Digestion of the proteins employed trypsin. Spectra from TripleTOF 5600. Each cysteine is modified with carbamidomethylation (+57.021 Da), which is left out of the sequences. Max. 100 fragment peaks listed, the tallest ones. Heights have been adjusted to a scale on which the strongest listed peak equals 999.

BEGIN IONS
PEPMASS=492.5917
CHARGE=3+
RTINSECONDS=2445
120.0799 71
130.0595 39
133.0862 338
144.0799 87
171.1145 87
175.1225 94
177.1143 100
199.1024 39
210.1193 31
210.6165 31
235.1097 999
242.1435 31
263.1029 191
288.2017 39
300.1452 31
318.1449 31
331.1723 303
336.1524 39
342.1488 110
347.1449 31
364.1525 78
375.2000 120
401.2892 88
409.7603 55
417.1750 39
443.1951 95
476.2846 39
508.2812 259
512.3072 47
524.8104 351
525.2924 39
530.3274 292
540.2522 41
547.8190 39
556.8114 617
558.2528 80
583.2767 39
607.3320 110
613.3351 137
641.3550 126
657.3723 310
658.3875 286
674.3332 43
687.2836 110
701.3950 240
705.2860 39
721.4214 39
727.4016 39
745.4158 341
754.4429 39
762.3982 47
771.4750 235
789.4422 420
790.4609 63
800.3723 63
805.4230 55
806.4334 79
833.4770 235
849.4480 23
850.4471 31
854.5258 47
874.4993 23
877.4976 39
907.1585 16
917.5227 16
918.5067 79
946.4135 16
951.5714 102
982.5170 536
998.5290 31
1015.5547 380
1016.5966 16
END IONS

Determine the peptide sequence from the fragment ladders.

Since the precursor at m/z 492.5917 has charge 3+, its neutral mass is 1474.753 Da.

y ladder, starting at 19.018 for water plus a proton, read from the C-terminus:
y2 288.2017: +269.1839 = possibly L/I + R (order not shown)
y3 401.2892: +113.0875 = L/I
y4 530.3274: +129.0382 = E
y5 658.3875: +128.0601 = Q
y6 771.4750: +113.0875 = L/I
y7 918.5067: +147.0317 = M(+15.99)
y8 1015.5547: +97.0480 = P
Step from the last y ion to MH+: 460.21 = an unread stretch

The b series goes from the N-terminus, and its starting value is a proton (1.007):
b2 263.1029: +262.0956 = possibly D + F, or M + M (order not shown)
b3 364.1525: +101.0496 = T
b5 558.2528: +194.1003 = possibly G + H, or P + P (order not shown)
b6 705.2860: +147.0332 = M(+15.99)

b 364.1525 plus y 1015.5547 differs from the neutral mass plus two protons by 97.06 = P

So far the sequence reads [262.0956]TPPM(+15.99)LQEL[269.1839], with masses in place of the unread parts. Any L could be I.

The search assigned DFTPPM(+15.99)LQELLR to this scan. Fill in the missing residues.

262.0956 Da is DF, whose residues add up to 262.095.
269.1839 Da is LR, whose residues add up to 269.185.
The whole peptide comes to 1474.749 Da, against 1474.753 measured.

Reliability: very strong, 99%
Fragment assignments: imm(F) at 120.0799, a2 at 235.1097, b2 at 263.1029, y2 at 288.2017, a3 at 336.1524, int(PPM(+15.99)) at 342.1488, b3 at 364.1525, y3 at 401.2892, b4-H2O at 443.1951, y8-CH4SO++ at 476.2846, y8++ at 508.2812, y9-CH4SO++ at 524.8104, y4 at 530.3274, b5-H2O at 540.2522, y9++ at 556.8114, b5 at 558.2528, y10++ at 607.3320, y5-NH3 at 641.3550, y5 at 658.3875, b6-H2O at 687.2836, b6 at 705.2860, y6-NH3 at 754.4429, y6 at 771.4750, b7-H2O at 800.3723, y7 at 918.5067, y8-NH3 at 998.5290, y8 at 1015.5547